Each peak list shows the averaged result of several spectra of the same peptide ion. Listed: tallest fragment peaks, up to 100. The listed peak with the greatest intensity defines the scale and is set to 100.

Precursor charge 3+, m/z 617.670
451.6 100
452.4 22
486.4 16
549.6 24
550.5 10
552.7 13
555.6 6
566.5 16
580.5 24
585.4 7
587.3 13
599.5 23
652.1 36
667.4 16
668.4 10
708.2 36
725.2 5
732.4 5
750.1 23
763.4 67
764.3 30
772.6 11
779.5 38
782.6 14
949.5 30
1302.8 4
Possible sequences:
1) (itraq8)-VPTSNVSVVDLTC(cam)R [60%]
Ions assigned: 486.4 = b7-H2O++ | 549.6 = y4+ | 550.5 = y4+ isotope | 652.1 = b10++ | 708.2 = b11++ | 750.1 = b12-H2O++ | 763.4 = y6+ | 764.3 = y6+ isotope | 949.5 = y8+ | 1302.8 = b10+

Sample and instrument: Sampled organism(s): Arabidopsis thaliana. Fragmented using CID. The fragment scans are low resolution (about ±0.5 m/z).